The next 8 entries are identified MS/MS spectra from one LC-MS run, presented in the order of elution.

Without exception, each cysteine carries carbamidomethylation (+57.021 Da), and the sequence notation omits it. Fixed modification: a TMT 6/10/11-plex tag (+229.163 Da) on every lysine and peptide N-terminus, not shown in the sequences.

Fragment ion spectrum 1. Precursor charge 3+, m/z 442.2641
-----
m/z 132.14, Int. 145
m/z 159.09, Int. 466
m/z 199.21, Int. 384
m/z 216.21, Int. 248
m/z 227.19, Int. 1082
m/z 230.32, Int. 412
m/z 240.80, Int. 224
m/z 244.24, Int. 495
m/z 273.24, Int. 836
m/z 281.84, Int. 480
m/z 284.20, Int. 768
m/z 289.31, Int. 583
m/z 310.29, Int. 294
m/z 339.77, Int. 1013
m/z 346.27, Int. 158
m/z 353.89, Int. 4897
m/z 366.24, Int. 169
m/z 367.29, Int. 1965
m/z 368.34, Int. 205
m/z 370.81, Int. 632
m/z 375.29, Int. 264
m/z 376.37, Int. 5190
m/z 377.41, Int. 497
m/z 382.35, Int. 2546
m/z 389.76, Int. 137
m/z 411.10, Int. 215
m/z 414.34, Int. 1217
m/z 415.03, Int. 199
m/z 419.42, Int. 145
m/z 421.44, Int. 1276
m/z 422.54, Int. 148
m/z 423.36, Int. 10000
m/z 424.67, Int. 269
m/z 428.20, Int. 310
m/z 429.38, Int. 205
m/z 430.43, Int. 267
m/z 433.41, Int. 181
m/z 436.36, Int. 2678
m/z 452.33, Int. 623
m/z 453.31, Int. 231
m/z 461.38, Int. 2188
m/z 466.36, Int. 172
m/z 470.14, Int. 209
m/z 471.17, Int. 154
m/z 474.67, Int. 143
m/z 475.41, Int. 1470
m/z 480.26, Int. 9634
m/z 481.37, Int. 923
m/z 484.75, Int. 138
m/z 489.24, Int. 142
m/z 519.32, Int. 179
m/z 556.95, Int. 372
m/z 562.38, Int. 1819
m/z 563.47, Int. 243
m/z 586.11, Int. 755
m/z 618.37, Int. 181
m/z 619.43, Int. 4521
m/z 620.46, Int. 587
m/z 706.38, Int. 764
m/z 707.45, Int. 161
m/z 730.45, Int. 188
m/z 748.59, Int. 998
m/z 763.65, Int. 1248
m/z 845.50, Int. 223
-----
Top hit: HLPEGWK [99%]
Molecular formula: C57[13C]8H99N13[15N]2O14
Calculated mass: 1323.7705 Da
Peak labels:
- 376.37: y1 +K
- 562.38: y2 +W
- 281.84: y2 2+
- 619.43: y3 +G
- 310.29: y3 2+
- 748.59: y4 +E
- 845.50: y5 +P
- 423.36: y5 2+
- 367.29: b1 +H
- 240.80: b2 2+ +L
- 289.31: b3 2+ +P
- 706.38: b4 +E
- 353.89: b4 2+
- 763.65: b5 +G
- 382.35: b5 2+
- 475.41: b6 2+ +W
- 414.34: y5-H2O 2+
- 452.33: a2
- 480.26: b2 or y6 2+
- 436.36: p-H2O 3+
- 159.09: imm W
- 368.34: b1 isotope
- 377.41: y1 isotope
- 563.47: y2 isotope
- 620.46: y3 isotope
- 707.45: b4 isotope

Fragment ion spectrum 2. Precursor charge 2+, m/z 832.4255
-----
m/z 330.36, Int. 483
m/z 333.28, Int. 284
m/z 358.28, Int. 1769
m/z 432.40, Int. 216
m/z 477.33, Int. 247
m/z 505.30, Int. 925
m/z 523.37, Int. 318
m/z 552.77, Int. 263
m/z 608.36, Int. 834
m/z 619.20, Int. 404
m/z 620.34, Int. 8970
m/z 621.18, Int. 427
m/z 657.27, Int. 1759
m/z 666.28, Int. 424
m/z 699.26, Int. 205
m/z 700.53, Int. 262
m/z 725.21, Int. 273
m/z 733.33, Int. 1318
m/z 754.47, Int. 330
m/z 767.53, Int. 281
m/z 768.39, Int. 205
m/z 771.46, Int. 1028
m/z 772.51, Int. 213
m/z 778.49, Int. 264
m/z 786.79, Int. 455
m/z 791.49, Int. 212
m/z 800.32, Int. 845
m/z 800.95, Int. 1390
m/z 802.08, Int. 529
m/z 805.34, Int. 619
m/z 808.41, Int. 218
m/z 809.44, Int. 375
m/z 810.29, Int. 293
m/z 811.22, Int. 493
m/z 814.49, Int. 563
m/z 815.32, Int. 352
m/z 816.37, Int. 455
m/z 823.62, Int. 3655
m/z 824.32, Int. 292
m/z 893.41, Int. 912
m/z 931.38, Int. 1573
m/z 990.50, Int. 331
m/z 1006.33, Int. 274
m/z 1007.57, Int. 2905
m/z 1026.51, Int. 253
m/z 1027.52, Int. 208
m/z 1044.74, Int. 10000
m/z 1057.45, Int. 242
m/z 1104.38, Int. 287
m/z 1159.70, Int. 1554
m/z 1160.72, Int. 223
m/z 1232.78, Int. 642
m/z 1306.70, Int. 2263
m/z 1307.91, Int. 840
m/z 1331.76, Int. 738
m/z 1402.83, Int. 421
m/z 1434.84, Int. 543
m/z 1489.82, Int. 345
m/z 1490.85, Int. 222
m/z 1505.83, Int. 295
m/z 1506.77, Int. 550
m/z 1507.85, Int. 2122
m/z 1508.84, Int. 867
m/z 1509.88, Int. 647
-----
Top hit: QFDICNPQVASR [99%]
Molecular formula: C68[13C]4H115N20[15N]O22S
Calculated mass: 1662.8351 Da
Peak labels:
- 333.28: y3 +ASR
- 432.40: y4 +V
- 657.27: y6 +PQ
- 771.46: y7 +N
- 931.38: y8 +C
- 1044.74: y9 +I
- 1159.70: y10 +D
- 1306.70: y11 +F
- 358.28: b1 +Q
- 505.30: b2 +F
- 620.34: b3 +D
- 733.33: b4 +I
- 893.41: b5 +C
- 1007.57: b6 +N
- 1232.78: b8 +PQ
- 1331.76: b9 +V
- 1402.83: b10 +A
- 1489.82: b11 +S
- 754.47: y7-NH3
- 1026.51: y9-H2O
- 990.50: b6-NH3
- 330.36: a1
- 477.33: a2
- 823.62: p-H2O 2+
- 621.18: b3 isotope
- 772.51: y7 isotope
- 1160.72: y10 isotope
- 1490.85: b11 isotope

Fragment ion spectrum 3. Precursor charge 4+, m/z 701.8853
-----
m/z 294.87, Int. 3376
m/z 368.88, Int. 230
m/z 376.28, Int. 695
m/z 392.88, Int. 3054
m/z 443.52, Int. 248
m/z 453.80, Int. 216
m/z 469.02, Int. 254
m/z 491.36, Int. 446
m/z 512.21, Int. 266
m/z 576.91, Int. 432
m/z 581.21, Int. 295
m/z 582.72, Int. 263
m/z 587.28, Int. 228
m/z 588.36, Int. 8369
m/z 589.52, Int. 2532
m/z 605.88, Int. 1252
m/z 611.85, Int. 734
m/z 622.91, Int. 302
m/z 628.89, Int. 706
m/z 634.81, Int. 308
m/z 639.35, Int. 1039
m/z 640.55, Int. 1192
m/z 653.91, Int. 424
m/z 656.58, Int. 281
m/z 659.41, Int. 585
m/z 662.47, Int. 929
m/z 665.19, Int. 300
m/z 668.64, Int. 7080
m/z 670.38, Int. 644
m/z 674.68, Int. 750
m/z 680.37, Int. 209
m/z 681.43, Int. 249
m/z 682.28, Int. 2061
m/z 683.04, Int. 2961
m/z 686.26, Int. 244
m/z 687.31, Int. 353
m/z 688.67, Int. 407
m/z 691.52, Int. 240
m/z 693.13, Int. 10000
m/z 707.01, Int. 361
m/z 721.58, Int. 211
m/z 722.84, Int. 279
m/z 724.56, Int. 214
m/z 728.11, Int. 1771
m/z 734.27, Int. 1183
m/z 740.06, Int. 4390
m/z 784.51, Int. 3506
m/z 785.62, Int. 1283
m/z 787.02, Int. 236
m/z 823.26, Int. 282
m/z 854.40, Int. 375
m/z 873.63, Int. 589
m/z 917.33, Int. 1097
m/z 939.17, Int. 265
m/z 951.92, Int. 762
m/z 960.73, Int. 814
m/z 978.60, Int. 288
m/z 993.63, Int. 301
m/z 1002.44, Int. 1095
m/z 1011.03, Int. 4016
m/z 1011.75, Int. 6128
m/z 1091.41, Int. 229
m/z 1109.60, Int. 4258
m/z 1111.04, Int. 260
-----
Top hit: LPAGAPLGEDGRPPSTSSTPVPDK [99%]
Molecular formula: C117[13C]8H204N30[15N]2O40
Calculated mass: 2803.5122 Da
Peak labels:
- 376.28: y1 +K
- 491.36: y2 +D
- 588.36: y3 +P
- 294.87: y3 2+
- 687.31: y4 +V
- 784.51: y5 +P
- 392.88: y5 2+
- 721.58: y12 2+
- 978.60: y17 2+
- 639.35: b5
- 682.28: b12 2+
- 873.63: b16 2+
- 917.33: b17 2+ +S
- 960.73: b18 2+ +S
- 1011.03: b19 2+ +T
- 670.38: y4-NH3
- 1002.44: b19-H2O 2+ or b19-NH3 2+
- 589.52: y3 isotope
- 785.62: y5 isotope

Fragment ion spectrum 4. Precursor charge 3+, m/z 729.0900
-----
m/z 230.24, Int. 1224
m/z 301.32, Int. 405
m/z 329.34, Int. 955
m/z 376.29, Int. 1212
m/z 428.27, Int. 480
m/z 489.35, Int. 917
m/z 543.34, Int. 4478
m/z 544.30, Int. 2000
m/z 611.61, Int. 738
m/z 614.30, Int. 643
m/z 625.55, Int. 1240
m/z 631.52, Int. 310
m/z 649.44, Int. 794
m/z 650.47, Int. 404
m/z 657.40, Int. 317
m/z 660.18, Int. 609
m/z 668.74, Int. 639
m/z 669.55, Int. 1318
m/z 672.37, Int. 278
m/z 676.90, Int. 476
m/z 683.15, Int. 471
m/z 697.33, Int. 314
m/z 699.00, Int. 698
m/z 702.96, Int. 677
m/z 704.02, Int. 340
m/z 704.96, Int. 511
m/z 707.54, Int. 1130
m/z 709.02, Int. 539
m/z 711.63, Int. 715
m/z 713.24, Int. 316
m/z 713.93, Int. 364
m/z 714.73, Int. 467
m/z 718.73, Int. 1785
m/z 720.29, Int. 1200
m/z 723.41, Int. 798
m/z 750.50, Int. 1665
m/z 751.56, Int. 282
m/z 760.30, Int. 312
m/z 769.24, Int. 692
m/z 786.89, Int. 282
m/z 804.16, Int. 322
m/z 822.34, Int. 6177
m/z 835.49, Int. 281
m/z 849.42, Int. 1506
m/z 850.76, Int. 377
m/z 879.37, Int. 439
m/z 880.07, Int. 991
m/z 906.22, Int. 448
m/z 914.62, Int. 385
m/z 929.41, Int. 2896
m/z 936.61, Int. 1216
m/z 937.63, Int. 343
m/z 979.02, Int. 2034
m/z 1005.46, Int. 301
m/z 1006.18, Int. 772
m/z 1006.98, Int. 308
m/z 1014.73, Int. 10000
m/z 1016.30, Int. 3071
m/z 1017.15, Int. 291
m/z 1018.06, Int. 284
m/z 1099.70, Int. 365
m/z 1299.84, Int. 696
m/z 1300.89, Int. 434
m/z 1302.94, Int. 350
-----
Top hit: VVDADKYSVTCIK [99%]
Molecular formula: C89[13C]12H168N19[15N]3O28S
Calculated mass: 2184.2433 Da
Peak labels:
- 376.29: y1 +K
- 489.35: y2 +I
- 649.44: y3 +C
- 750.50: y4 +T
- 936.61: y6 +SV
- 1099.70: y7 +Y
- 822.34: y10 2+ +ADK
- 929.41: y12 2+ +VD
- 329.34: b1 +V
- 428.27: b2 +V
- 543.34: b3 +D
- 625.55: b7 2+
- 718.73: b9 2+ +SV
- 301.32: a1
- 720.29: y8-H2O 2+ or y8-NH3 2+
- 849.42: y5 or b11 2+
- 544.30: b3 isotope
- 650.47: y3 isotope
- 751.56: y4 isotope
- 937.63: y6 isotope

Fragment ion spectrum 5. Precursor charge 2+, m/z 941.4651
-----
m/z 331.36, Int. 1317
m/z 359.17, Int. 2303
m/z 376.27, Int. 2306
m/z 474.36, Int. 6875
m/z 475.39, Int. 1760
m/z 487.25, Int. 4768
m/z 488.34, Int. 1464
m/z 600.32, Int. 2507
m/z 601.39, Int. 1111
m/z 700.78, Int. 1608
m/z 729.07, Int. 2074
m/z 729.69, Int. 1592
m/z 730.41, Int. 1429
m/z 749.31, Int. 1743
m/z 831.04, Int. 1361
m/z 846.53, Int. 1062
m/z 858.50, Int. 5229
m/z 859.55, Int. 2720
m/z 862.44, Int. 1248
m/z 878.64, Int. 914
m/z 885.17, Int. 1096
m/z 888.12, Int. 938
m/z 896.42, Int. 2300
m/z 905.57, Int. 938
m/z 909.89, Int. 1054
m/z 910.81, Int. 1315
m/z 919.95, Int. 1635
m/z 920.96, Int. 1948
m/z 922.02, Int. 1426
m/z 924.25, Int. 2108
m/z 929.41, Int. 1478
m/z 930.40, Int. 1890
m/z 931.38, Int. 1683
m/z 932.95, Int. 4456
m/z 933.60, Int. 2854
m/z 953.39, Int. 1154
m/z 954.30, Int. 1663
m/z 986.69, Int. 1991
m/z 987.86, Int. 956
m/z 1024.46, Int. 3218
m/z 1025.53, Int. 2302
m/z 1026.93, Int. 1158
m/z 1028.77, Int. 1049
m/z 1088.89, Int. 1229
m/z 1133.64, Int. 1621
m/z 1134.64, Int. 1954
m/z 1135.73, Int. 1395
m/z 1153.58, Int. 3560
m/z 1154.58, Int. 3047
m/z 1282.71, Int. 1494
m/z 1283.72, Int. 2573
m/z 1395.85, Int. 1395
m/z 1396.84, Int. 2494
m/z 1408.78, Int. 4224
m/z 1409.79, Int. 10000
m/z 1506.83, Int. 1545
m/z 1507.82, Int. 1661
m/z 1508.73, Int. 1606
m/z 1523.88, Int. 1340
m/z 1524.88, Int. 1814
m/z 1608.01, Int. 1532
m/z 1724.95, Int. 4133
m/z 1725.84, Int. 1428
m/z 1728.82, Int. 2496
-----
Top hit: EQLEEAGFCDVVTR [99%]
Molecular formula: C77[13C]4H129N20[15N]O28S
Calculated mass: 1880.9141 Da
Peak labels:
- 474.36: y4
- 749.31: y6 +CD
- 896.42: y7 +F
- 953.39: y8 +G
- 1024.46: y9 +A
- 1153.58: y10 +E
- 1282.71: y11 +E
- 1395.85: y12 +L
- 1523.88: y13 +Q
- 359.17: b1 +E
- 487.25: b2 +Q
- 600.32: b3 +L
- 858.50: b5 +EE
- 929.41: b6 +A
- 986.69: b7 +G
- 1133.64: b8 +F
- 1408.78: b10 +CD
- 1507.82: b11 +V
- 331.36: a1
- 475.39: y4 isotope
- 488.34: b2 isotope
- 601.39: b3 isotope
- 859.55: b5 isotope
- 987.86: b7 isotope
- 1025.53: y9 isotope
- 1154.58: y10 isotope
- 1508.73: b11 isotope

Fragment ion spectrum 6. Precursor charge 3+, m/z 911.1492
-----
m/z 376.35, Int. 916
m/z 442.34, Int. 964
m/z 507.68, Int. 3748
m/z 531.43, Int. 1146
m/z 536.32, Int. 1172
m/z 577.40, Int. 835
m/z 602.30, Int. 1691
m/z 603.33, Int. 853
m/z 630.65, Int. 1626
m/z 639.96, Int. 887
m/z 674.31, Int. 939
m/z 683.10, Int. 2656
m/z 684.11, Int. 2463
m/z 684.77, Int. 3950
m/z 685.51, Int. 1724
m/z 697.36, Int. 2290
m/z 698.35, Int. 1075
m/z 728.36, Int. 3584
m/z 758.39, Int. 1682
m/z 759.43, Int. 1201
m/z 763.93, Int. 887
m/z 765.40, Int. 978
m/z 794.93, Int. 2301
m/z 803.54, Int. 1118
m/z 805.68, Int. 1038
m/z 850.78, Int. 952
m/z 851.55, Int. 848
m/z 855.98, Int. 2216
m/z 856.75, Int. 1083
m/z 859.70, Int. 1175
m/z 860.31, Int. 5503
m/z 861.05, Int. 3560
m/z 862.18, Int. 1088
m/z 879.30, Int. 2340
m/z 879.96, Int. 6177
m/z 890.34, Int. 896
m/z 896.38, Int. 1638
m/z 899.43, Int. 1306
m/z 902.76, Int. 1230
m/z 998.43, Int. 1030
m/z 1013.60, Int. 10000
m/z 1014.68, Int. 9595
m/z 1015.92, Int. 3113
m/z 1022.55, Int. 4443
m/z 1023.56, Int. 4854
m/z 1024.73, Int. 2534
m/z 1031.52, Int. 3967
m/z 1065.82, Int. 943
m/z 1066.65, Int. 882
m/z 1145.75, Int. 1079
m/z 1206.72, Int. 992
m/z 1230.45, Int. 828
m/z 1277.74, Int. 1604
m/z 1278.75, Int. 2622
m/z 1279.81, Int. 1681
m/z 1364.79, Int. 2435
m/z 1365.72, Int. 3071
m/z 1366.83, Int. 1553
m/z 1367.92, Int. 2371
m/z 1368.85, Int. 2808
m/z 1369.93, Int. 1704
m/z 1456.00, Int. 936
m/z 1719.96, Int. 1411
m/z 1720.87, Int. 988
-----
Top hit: TFVLDGCPSASPSGLPSAGVASAVVR [90%]
Molecular formula: C116[13C]4H196N31[15N]O38S
Calculated mass: 2730.4214 Da
Peak labels:
- 531.43: y5
- 602.30: y6 +A
- 758.39: y8 +GV
- 1013.60: y11 +PSA
- 507.68: y11 2+
- 1367.92: y15
- 684.77: y15 2+
- 728.36: y16 2+ +S
- 577.40: b3 +TFV
- 805.68: b5 +LD
- 1022.55: b7 +GC
- 1206.72: b9 +PS
- 1277.74: b10 +A
- 1364.79: b11 +S
- 803.54: b14 2+ +PSG
- 860.31: b15 2+ +L
- 1065.82: b20 2+
- 899.43: b16-H2O 2+ or y10-NH3
- 603.33: y6 isotope

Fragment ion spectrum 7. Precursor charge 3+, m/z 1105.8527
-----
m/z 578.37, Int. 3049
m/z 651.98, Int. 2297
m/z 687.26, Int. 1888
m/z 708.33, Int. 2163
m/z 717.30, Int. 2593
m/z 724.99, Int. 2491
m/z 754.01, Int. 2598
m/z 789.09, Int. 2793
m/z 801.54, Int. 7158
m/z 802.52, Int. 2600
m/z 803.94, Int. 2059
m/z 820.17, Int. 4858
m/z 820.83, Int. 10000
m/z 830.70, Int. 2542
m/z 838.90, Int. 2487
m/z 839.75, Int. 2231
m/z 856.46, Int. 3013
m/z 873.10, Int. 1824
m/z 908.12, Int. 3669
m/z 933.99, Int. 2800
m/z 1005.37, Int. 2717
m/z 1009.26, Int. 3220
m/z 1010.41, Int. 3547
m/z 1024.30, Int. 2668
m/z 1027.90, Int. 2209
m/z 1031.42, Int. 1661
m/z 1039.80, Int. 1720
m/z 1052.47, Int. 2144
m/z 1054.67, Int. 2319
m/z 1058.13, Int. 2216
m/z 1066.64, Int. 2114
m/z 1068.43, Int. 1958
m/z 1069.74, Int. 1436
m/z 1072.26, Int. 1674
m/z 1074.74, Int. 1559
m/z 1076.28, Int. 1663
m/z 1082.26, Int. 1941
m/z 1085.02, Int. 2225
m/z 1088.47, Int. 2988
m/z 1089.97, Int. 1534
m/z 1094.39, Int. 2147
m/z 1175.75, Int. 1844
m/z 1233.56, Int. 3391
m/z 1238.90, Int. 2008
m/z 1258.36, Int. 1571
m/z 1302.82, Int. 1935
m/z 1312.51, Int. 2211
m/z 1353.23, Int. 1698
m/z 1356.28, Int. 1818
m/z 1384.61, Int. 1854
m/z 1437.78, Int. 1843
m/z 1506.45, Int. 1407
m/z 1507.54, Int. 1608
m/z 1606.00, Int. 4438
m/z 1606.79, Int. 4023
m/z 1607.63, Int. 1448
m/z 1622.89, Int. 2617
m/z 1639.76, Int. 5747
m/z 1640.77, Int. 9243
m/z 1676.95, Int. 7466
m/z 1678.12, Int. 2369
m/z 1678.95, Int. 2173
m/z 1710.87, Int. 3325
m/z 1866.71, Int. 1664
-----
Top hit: LCALNPEAGFFGVAPGTSNESNGNAM[+15.9949]AAM[+15.9949]R [90%]
Molecular formula: C136[13C]4H220N39[15N]O47S3
Calculated mass: 3314.5321 Da
Peak labels:
- 1384.61: y13
- 1639.76: y16 +PGT
- 820.83: y16 2+
- 1710.87: y17 +A
- 933.99: y19 2+ +GV
- 1258.36: y25 2+
- 801.54: b5
- 578.37: b9 2+
- 1302.82: b10 +F
- 754.01: b12 2+ +FG
- 1606.00: b13 +V
- 1676.95: b14 +A
- 1010.41: b18 2+
- 1353.23: b25 2+
- 1058.13: b19-H2O 2+
- 802.52: b5 isotope
- 1678.12: b14 isotope

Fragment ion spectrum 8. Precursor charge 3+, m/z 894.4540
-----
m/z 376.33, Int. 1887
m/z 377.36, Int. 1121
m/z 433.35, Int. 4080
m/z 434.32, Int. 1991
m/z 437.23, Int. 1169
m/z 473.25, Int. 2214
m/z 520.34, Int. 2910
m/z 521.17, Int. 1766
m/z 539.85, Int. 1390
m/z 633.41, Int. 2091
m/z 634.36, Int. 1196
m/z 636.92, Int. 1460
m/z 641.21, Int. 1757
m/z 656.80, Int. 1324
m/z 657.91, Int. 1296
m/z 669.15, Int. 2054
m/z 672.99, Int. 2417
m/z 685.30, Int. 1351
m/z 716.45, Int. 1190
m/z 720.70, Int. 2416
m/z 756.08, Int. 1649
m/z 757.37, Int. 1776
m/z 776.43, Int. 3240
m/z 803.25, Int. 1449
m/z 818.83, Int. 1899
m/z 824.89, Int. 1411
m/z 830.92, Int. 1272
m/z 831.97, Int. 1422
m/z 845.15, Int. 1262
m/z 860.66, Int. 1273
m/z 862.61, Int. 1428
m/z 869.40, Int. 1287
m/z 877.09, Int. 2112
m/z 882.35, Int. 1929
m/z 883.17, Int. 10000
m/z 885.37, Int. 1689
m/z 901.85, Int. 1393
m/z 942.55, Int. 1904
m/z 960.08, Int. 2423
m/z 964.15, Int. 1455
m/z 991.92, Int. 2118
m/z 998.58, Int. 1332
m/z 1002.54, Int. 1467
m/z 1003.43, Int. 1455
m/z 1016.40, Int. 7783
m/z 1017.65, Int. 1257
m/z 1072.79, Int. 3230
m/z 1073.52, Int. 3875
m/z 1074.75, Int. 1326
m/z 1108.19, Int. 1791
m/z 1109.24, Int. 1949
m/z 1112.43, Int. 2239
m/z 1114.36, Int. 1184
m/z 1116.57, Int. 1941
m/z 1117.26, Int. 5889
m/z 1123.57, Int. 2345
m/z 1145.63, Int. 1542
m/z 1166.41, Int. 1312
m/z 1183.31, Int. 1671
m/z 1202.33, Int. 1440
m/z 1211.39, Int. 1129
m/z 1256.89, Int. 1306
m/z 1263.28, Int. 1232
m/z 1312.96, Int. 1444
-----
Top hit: VGPVM[+15.9949]GVLGGAEGSIQDLDGFFDR [90%]
Molecular formula: C115[13C]4H186N29[15N]O38S
Calculated mass: 2680.3370 Da
Peak labels:
- 437.23: y3 +FDR
- 641.21: y5 +GF
- 869.40: y7 +LD
- 1112.43: y9 +QD
- 885.37: b7
- 998.58: b8 +L
- 656.80: b12 2+ or y11 2+
- 685.30: y12 2+ or b13 2+
- 776.43: b15-H2O 2+ or y14-H2O 2+

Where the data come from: The sample was taken from Paratrimastix pyriformis. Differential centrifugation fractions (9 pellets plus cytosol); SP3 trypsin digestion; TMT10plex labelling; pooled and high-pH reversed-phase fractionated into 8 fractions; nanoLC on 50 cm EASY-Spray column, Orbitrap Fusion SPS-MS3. Proteolysis was carried out with trypsin. These are CID spectra acquired on Orbitrap Fusion. MS2 resolution: low (0.5 m/z tolerance).